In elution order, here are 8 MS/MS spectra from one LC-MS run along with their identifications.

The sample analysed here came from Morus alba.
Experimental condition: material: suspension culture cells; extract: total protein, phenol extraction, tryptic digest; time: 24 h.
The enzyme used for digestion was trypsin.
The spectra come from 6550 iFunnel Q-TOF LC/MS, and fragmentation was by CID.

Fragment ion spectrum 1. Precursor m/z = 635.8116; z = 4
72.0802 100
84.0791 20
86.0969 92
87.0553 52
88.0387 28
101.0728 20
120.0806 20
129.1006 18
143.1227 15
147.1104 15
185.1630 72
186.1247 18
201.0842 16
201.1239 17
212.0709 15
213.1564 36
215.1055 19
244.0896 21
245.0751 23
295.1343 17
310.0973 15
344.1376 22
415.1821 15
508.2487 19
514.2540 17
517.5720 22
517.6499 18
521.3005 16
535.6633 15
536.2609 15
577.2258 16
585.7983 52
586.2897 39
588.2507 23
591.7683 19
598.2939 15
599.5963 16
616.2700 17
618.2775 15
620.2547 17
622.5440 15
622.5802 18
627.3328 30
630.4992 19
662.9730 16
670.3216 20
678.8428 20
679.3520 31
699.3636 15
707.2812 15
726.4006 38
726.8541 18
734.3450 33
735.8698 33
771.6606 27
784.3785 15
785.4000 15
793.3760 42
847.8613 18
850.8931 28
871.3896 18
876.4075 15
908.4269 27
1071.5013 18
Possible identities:
* LVVDEAVNDDNSVVSLHPETMEK: 99%
Fragment assignments:
72.0802 100 Imm-V
84.0791 20 Imm-K-NH3
86.0969 92 Imm-L/I
87.0553 52 Imm-N
88.0387 28 Imm-D
101.0728 20 n/a
120.0806 20 n/a
129.1006 18 y1-H2O
143.1227 15 n/a
147.1104 15 y1
185.1630 72 a2
186.1247 18 n/a
201.0842 16 int. EA
201.1239 17 int. SL
212.0709 15 n/a
213.1564 36 b2
215.1055 19 n/a
244.0896 21 n/a
245.0751 23 int. DE
295.1343 17 n/a
310.0973 15 n/a
344.1376 22 n/a
415.1821 15 int. VDEA
508.2487 19 y4
514.2540 17 n/a
517.5720 22 n/a
517.6499 18 n/a
521.3005 16 n/a
535.6633 15 n/a
536.2609 15 y9++
577.2258 16 n/a
585.7983 52 y10++
586.2897 39 n/a
588.2507 23 n/a
591.7683 19 n/a
598.2939 15 n/a
599.5963 16 n/a
616.2700 17 n/a
618.2775 15 n/a
620.2547 17 y5-NH3
622.5440 15 n/a
622.5802 18 n/a
627.3328 30 b6
630.4992 19 n/a
662.9730 16 n/a
670.3216 20 y12-NH3++
678.8428 20 y12++
679.3520 31 n/a
699.3636 15 n/a
707.2812 15 n/a
726.4006 38 b7
726.8541 18 y13-H2O++
734.3450 33 y6
735.8698 33 y13++
771.6606 27 n/a
784.3785 15 y14-H2O++
785.4000 15 n/a
793.3760 42 y14++
847.8613 18 n/a
850.8931 28 y15++
871.3896 18 y7
876.4075 15 n/a
908.4269 27 n/a
1071.5013 18 y9

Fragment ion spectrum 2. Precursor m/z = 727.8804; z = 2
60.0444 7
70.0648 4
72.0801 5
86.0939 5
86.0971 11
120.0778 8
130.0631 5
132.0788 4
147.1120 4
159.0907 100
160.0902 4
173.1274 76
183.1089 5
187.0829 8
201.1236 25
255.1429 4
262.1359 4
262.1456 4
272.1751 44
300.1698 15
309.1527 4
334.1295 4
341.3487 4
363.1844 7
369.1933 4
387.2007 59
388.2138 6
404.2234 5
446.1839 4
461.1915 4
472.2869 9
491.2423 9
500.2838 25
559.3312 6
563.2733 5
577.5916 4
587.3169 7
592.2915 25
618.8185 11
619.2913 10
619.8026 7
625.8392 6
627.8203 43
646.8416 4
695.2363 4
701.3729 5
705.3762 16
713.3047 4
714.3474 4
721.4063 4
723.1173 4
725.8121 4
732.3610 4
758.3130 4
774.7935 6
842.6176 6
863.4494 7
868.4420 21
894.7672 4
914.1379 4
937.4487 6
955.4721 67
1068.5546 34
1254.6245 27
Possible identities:
* SIWISYLTQTDK: 99%
Fragment assignments:
60.0444 7 a1
70.0648 4 n/a
72.0801 5 n/a
86.0939 5 n/a
86.0971 11 Imm-L/I
120.0778 8 n/a
130.0631 5 n/a
132.0788 4 n/a
147.1120 4 y1
159.0907 100 Imm-W
160.0902 4 n/a
173.1274 76 a2
183.1089 5 n/a
187.0829 8 n/a
201.1236 25 b2
255.1429 4 n/a
262.1359 4 y2
262.1456 4 n/a
272.1751 44 int. IW-CO
300.1698 15 int. IW
309.1527 4 n/a
334.1295 4 n/a
341.3487 4 n/a
363.1844 7 y3
369.1933 4 b3-H2O
387.2007 59 b3
388.2138 6 n/a
404.2234 5 n/a
446.1839 4 int. TQTD
461.1915 4 n/a
472.2869 9 a4
491.2423 9 y4
500.2838 25 b4
559.3312 6 n/a
563.2733 5 n/a
577.5916 4 n/a
587.3169 7 b5
592.2915 25 y5
618.8185 11 y10-H2O++
619.2913 10 n/a
619.8026 7 n/a
625.8392 6 n/a
627.8203 43 y10++
646.8416 4 n/a
695.2363 4 n/a
701.3729 5 n/a
705.3762 16 y6
713.3047 4 n/a
714.3474 4 n/a
721.4063 4 n/a
723.1173 4 n/a
725.8121 4 n/a
732.3610 4 b6-H2O
758.3130 4 n/a
774.7935 6 n/a
842.6176 6 n/a
863.4494 7 b7
868.4420 21 y7
894.7672 4 n/a
914.1379 4 n/a
937.4487 6 y8-H2O
955.4721 67 y8
1068.5546 34 y9
1254.6245 27 y10

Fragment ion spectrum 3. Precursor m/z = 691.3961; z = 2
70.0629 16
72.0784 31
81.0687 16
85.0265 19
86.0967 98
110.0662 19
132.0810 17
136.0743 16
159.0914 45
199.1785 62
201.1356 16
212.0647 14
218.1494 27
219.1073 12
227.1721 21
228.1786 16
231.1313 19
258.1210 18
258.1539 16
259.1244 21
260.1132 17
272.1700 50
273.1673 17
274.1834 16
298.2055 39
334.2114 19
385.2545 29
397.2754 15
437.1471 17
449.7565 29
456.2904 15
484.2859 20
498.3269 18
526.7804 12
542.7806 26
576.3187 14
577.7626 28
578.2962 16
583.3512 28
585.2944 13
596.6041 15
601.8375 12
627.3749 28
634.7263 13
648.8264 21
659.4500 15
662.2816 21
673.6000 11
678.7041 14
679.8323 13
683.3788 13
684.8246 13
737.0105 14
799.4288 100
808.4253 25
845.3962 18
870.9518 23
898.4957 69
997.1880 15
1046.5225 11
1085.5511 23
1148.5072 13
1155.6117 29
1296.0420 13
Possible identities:
* LLAWVGDEILPR: 99%
Fragment assignments:
70.0629 16 Imm-P
72.0784 31 Imm-V
81.0687 16 n/a
85.0265 19 n/a
86.0967 98 Imm-L/I
110.0662 19 n/a
132.0810 17 n/a
136.0743 16 n/a
159.0914 45 Imm-W
199.1785 62 a2
201.1356 16 n/a
212.0647 14 n/a
218.1494 27 n/a
219.1073 12 n/a
227.1721 21 b2
228.1786 16 n/a
231.1313 19 n/a
258.1210 18 int. AW
258.1539 16 n/a
259.1244 21 n/a
260.1132 17 n/a
272.1700 50 y2
273.1673 17 n/a
274.1834 16 n/a
298.2055 39 b3
334.2114 19 n/a
385.2545 29 y3
397.2754 15 n/a
437.1471 17 n/a
449.7565 29 y8++
456.2904 15 n/a
484.2859 20 b4
498.3269 18 n/a
526.7804 12 n/a
542.7806 26 y9++
576.3187 14 n/a
577.7626 28 n/a
578.2962 16 n/a
583.3512 28 b5
585.2944 13 n/a
596.6041 15 n/a
601.8375 12 n/a
627.3749 28 y5
634.7263 13 n/a
648.8264 21 n/a
659.4500 15 n/a
662.2816 21 n/a
673.6000 11 n/a
678.7041 14 n/a
679.8323 13 n/a
683.3788 13 n/a
684.8246 13 n/a
737.0105 14 n/a
799.4288 100 y7
808.4253 25 n/a
845.3962 18 n/a
870.9518 23 n/a
898.4957 69 y8
997.1880 15 n/a
1046.5225 11 n/a
1085.5511 23 n/a
1148.5072 13 n/a
1155.6117 29 y10
1296.0420 13 n/a

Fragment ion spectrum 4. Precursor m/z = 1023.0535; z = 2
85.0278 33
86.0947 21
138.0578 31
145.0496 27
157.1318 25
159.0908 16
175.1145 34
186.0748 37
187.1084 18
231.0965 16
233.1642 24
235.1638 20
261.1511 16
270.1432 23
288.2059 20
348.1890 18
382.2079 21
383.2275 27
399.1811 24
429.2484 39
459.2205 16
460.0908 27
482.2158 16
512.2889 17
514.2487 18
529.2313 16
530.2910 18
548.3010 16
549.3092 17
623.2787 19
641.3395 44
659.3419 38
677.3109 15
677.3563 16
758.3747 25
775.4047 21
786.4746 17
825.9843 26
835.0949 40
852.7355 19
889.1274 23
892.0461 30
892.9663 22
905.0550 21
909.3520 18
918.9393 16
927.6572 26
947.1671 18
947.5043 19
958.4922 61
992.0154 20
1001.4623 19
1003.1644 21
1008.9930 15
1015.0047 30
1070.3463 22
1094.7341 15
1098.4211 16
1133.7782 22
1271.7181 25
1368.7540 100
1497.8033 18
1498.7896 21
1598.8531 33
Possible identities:
* FLSVTEPSLLGDAGQLEIR: 90%
Fragment assignments:
85.0278 33 n/a
86.0947 21 Imm-L/I
138.0578 31 n/a
145.0496 27 n/a
157.1318 25 n/a
159.0908 16 n/a
175.1145 34 n/a
186.0748 37 n/a
187.1084 18 n/a
231.0965 16 n/a
233.1642 24 a2
235.1638 20 n/a
261.1511 16 n/a
270.1432 23 n/a
288.2059 20 y2
348.1890 18 b3
382.2079 21 n/a
383.2275 27 n/a
399.1811 24 n/a
429.2484 39 b4-H2O
459.2205 16 n/a
460.0908 27 n/a
482.2158 16 n/a
512.2889 17 n/a
514.2487 18 n/a
529.2313 16 n/a
530.2910 18 b5-H2O
548.3010 16 b5
549.3092 17 n/a
623.2787 19 n/a
641.3395 44 n/a
659.3419 38 b6-H2O
677.3109 15 n/a
677.3563 16 b6
758.3747 25 n/a
775.4047 21 n/a
786.4746 17 n/a
825.9843 26 n/a
835.0949 40 n/a
852.7355 19 n/a
889.1274 23 n/a
892.0461 30 n/a
892.9663 22 y17++
905.0550 21 n/a
909.3520 18 n/a
918.9393 16 n/a
927.6572 26 n/a
947.1671 18 n/a
947.5043 19 n/a
958.4922 61 y9
992.0154 20 n/a
1001.4623 19 n/a
1003.1644 21 n/a
1008.9930 15 n/a
1015.0047 30 n/a
1070.3463 22 n/a
1094.7341 15 n/a
1098.4211 16 n/a
1133.7782 22 n/a
1271.7181 25 y12
1368.7540 100 y13
1497.8033 18 y14
1498.7896 21 n/a
1598.8531 33 y15

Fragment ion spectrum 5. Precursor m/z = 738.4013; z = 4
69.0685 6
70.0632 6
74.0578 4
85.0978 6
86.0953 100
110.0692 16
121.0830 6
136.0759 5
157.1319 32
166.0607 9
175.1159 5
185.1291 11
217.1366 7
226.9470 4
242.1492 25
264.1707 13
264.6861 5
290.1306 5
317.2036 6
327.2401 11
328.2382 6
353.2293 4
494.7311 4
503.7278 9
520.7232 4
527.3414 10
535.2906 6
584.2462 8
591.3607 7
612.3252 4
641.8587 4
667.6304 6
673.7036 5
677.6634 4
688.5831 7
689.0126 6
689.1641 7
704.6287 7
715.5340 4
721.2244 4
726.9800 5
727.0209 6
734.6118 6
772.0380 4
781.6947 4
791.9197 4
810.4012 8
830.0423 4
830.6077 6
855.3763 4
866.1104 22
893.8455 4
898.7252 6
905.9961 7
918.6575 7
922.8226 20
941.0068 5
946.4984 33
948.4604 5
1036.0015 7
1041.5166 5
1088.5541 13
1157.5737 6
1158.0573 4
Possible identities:
* IAGIGLIHPYFWGEDLVGLEAGDPVRR: 90%
Fragment assignments:
69.0685 6 n/a
70.0632 6 Imm-P
74.0578 4 n/a
85.0978 6 n/a
86.0953 100 Imm-L/I
110.0692 16 Imm-H
121.0830 6 n/a
136.0759 5 Imm-Y
157.1319 32 a2
166.0607 9 n/a
175.1159 5 y1
185.1291 11 b2
217.1366 7 n/a
226.9470 4 n/a
242.1492 25 b3
264.1707 13 y4++
264.6861 5 n/a
290.1306 5 n/a
317.2036 6 n/a
327.2401 11 n/a
328.2382 6 n/a
353.2293 4 int. PVR
494.7311 4 n/a
503.7278 9 n/a
520.7232 4 n/a
527.3414 10 y4
535.2906 6 y10++
584.2462 8 n/a
591.3607 7 n/a
612.3252 4 n/a
641.8587 4 n/a
667.6304 6 n/a
673.7036 5 n/a
677.6634 4 n/a
688.5831 7 n/a
689.0126 6 n/a
689.1641 7 n/a
704.6287 7 n/a
715.5340 4 n/a
721.2244 4 n/a
726.9800 5 n/a
727.0209 6 n/a
734.6118 6 n/a
772.0380 4 n/a
781.6947 4 n/a
791.9197 4 y15++
810.4012 8 n/a
830.0423 4 n/a
830.6077 6 n/a
855.3763 4 n/a
866.1104 22 y23+++
893.8455 4 n/a
898.7252 6 n/a
905.9961 7 n/a
918.6575 7 n/a
922.8226 20 y25+++
941.0068 5 n/a
946.4984 33 y26+++
948.4604 5 n/a
1036.0015 7 n/a
1041.5166 5 n/a
1088.5541 13 y19++
1157.5737 6 n/a
1158.0573 4 n/a

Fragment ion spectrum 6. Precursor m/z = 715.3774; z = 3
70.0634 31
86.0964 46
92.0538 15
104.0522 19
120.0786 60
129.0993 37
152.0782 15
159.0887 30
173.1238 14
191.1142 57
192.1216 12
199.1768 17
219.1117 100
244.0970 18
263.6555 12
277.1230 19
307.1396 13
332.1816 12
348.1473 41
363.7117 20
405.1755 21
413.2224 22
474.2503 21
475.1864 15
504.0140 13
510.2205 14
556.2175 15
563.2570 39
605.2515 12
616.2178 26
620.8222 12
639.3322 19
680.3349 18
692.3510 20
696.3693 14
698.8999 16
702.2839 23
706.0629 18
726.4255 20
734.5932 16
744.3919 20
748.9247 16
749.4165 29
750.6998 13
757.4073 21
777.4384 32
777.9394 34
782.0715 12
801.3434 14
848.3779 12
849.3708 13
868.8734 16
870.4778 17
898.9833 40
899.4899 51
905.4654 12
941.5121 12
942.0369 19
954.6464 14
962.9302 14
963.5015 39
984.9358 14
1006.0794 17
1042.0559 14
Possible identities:
* AFEGWGTNESLIISILTHR: 90%
Fragment assignments:
70.0634 31 n/a
86.0964 46 Imm-L/I
92.0538 15 n/a
104.0522 19 n/a
120.0786 60 Imm-F
129.0993 37 n/a
152.0782 15 n/a
159.0887 30 Imm-W
173.1238 14 n/a
191.1142 57 a2
192.1216 12 n/a
199.1768 17 n/a
219.1117 100 b2
244.0970 18 n/a
263.6555 12 y4++
277.1230 19 n/a
307.1396 13 n/a
332.1816 12 n/a
348.1473 41 n/a
363.7117 20 y6++
405.1755 21 b4
413.2224 22 y3
474.2503 21 n/a
475.1864 15 n/a
504.0140 13 n/a
510.2205 14 n/a
556.2175 15 n/a
563.2570 39 n/a
605.2515 12 n/a
616.2178 26 n/a
620.8222 12 n/a
639.3322 19 n/a
680.3349 18 n/a
692.3510 20 n/a
696.3693 14 n/a
698.8999 16 n/a
702.2839 23 n/a
706.0629 18 n/a
726.4255 20 y6
734.5932 16 n/a
744.3919 20 n/a
748.9247 16 y13++
749.4165 29 n/a
750.6998 13 n/a
757.4073 21 n/a
777.4384 32 y14++
777.9394 34 y14++ 13C
782.0715 12 n/a
801.3434 14 n/a
848.3779 12 n/a
849.3708 13 n/a
868.8734 16 n/a
870.4778 17 y15++
898.9833 40 y16++
899.4899 51 y16++ 13C
905.4654 12 n/a
941.5121 12 n/a
942.0369 19 n/a
954.6464 14 n/a
962.9302 14 n/a
963.5015 39 y17++
984.9358 14 n/a
1006.0794 17 n/a
1042.0559 14 n/a

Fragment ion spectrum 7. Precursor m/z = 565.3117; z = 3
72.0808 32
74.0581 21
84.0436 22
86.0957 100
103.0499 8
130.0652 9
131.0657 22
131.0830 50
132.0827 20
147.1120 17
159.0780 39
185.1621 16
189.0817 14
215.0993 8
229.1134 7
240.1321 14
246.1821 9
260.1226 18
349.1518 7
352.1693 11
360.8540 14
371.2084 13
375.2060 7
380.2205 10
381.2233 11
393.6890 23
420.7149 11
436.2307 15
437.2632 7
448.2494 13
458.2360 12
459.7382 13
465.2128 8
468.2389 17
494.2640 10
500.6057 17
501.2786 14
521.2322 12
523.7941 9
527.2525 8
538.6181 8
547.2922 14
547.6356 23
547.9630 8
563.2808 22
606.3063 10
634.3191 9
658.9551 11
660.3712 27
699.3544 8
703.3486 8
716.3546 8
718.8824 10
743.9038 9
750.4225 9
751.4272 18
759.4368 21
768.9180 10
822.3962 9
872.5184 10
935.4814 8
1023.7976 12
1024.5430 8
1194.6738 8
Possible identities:
* SATGFGISTLVEWVVK: 99%
Fragment assignments:
72.0808 32 Imm-V
74.0581 21 n/a
84.0436 22 Imm-E-H2O
86.0957 100 Imm-L/I
103.0499 8 n/a
130.0652 9 n/a
131.0657 22 n/a
131.0830 50 a2
132.0827 20 n/a
147.1120 17 y1
159.0780 39 b2
185.1621 16 n/a
189.0817 14 n/a
215.0993 8 n/a
229.1134 7 n/a
240.1321 14 n/a
246.1821 9 y2
260.1226 18 b3
349.1518 7 n/a
352.1693 11 n/a
360.8540 14 n/a
371.2084 13 n/a
375.2060 7 n/a
380.2205 10 y6++
381.2233 11 n/a
393.6890 23 n/a
420.7149 11 n/a
436.2307 15 n/a
437.2632 7 n/a
448.2494 13 n/a
458.2360 12 n/a
459.7382 13 n/a
465.2128 8 n/a
468.2389 17 n/a
494.2640 10 n/a
500.6057 17 n/a
501.2786 14 n/a
521.2322 12 b6
523.7941 9 n/a
527.2525 8 n/a
538.6181 8 n/a
547.2922 14 n/a
547.6356 23 n/a
547.9630 8 n/a
563.2808 22 n/a
606.3063 10 n/a
634.3191 9 b7
658.9551 11 n/a
660.3712 27 y5
699.3544 8 n/a
703.3486 8 b8-H2O
716.3546 8 n/a
718.8824 10 n/a
743.9038 9 n/a
750.4225 9 n/a
751.4272 18 n/a
759.4368 21 y6
768.9180 10 n/a
822.3962 9 b9
872.5184 10 y7
935.4814 8 b10
1023.7976 12 n/a
1024.5430 8 n/a
1194.6738 8 n/a

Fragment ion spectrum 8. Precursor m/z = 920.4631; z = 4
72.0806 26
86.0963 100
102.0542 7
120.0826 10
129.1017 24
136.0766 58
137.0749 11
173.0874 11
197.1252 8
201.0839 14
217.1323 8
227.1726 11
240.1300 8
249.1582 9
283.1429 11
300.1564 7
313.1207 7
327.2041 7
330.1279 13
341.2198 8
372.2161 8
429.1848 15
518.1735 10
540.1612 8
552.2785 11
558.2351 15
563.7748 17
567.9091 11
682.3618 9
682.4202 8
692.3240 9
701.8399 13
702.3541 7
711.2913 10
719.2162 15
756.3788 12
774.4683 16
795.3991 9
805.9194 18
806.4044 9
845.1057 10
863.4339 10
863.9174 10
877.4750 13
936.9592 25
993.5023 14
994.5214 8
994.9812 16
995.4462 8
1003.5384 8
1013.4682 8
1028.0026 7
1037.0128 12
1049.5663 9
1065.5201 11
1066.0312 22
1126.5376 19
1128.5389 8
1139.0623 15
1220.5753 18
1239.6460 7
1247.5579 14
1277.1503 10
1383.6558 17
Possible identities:
* EAEVEDLLNLLYFGSLFDVKPQSDFTSTMLTR: 90%
Fragment assignments:
72.0806 26 Imm-V
86.0963 100 Imm-L/I
102.0542 7 a1
120.0826 10 Imm-F
129.1017 24 n/a
136.0766 58 Imm-Y
137.0749 11 n/a
173.0874 11 n/a
197.1252 8 n/a
201.0839 14 b2
217.1323 8 n/a
227.1726 11 int. LL
240.1300 8 n/a
249.1582 9 n/a
283.1429 11 n/a
300.1564 7 int. AEV
313.1207 7 n/a
327.2041 7 n/a
330.1279 13 b3
341.2198 8 int. LLN
372.2161 8 n/a
429.1848 15 n/a
518.1735 10 n/a
540.1612 8 n/a
552.2785 11 n/a
558.2351 15 b5
563.7748 17 n/a
567.9091 11 n/a
682.3618 9 n/a
682.4202 8 n/a
692.3240 9 y12++
701.8399 13 n/a
702.3541 7 n/a
711.2913 10 n/a
719.2162 15 n/a
756.3788 12 y13++
774.4683 16 n/a
795.3991 9 n/a
805.9194 18 y14++
806.4044 9 n/a
845.1057 10 n/a
863.4339 10 y15++
863.9174 10 n/a
877.4750 13 n/a
936.9592 25 y16++
993.5023 14 y17++
994.5214 8 n/a
994.9812 16 n/a
995.4462 8 n/a
1003.5384 8 n/a
1013.4682 8 b9
1028.0026 7 y18-H2O++
1037.0128 12 y18++
1049.5663 9 n/a
1065.5201 11 y19++
1066.0312 22 y19++ 13C
1126.5376 19 n/a
1128.5389 8 n/a
1139.0623 15 y20++
1220.5753 18 y21++
1239.6460 7 b11
1247.5579 14 n/a
1277.1503 10 y22++
1383.6558 17 y12